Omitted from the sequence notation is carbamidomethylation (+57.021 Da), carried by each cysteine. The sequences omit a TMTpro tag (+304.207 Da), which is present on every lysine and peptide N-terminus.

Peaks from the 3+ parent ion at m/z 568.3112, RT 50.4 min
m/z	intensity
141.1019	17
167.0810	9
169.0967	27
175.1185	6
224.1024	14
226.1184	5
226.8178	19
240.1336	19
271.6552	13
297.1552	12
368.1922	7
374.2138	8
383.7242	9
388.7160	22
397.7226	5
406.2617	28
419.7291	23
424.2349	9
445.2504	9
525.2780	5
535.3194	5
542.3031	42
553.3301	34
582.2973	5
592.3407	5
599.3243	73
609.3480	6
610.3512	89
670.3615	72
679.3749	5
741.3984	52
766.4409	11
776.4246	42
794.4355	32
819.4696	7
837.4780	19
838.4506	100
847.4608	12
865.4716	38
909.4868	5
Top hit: TFGPSAPAAGPAAAGR
Estimated probability: 99%
Precursor error: -0.3 ppm
Backbone bonds with an ion: 12 of 15
Species: Bdellovibrio bacteriovorus
Identified fragments:
141.1019	17	internal AP-CO
167.0810	9	?
169.0967	27	internal AP
175.1185	6	y1+
224.1024	14	?
226.1184	5	internal AGP
226.8178	19	?
240.1336	19	internal APA
271.6552	13	y6++
297.1552	12	internal PAAG
368.1922	7	internal PAAAG
374.2138	8	y4+
383.7242	9	?
388.7160	22	?
397.7226	5	?
406.2617	28	b1+
419.7291	23	y10++
424.2349	9	?
445.2504	9	y5+
525.2780	5	y6-NH3+
535.3194	5	b2-H2O+
542.3031	42	y6+
553.3301	34	b2+
582.2973	5	y7-NH3+
592.3407	5	b3-H2O+
599.3243	73	y7+
609.3480	6	?
610.3512	89	b3+
670.3615	72	y8+
679.3749	5	?
741.3984	52	y9+
766.4409	11	a5+
776.4246	42	b5-H2O+
794.4355	32	b5+
819.4696	7	?
837.4780	19	a6+
838.4506	100	y10+
847.4608	12	b6-H2O+
865.4716	38	b6+
909.4868	5	y11+

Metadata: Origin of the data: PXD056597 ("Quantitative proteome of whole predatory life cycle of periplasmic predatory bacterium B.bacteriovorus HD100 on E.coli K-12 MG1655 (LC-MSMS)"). The sample comes from Bdellovibrio bacteriovorus HD100. Sample conditions: strain: HD100 and K-12 MG1655; material: cell pellet; genotype: wild type; medium: Ca/HEPES buffer. Protein digestion was performed with trypsin. Measured on Orbitrap Fusion Lumos.